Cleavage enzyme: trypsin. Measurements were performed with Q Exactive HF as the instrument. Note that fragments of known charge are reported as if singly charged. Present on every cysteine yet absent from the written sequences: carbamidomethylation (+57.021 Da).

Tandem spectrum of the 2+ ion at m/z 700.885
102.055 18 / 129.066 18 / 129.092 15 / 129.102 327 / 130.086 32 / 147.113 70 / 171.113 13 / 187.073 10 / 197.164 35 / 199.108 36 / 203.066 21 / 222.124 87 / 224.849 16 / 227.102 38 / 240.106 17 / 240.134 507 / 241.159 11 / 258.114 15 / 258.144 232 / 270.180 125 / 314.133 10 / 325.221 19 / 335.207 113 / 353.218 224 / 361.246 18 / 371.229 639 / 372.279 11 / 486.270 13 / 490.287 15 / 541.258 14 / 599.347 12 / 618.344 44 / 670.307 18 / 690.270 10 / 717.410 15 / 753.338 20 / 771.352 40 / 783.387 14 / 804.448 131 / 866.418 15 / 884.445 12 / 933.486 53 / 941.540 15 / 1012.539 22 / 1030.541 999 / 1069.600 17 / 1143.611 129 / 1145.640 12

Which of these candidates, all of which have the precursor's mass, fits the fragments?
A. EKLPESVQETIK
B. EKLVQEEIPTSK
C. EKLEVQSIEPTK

Final answer: A, EKLPESVQETIK.

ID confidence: 0.99
Ions assigned:
102.06  a1
129.10  y1-18
130.09  y1-17
147.11  y1
199.11  internal-PE-28
227.10  internal-PE
240.13  b2-18
258.14  b2
314.13  internal-PES
353.22  b3-18
361.25  y3
371.23  b3
490.29  y4
541.26  internal-PESVQ
618.34  y5
670.31  internal-PESVQE
717.41  y6
804.45  y7
933.49  y8
1012.54  y9-18
1030.54  y9
1143.61  y10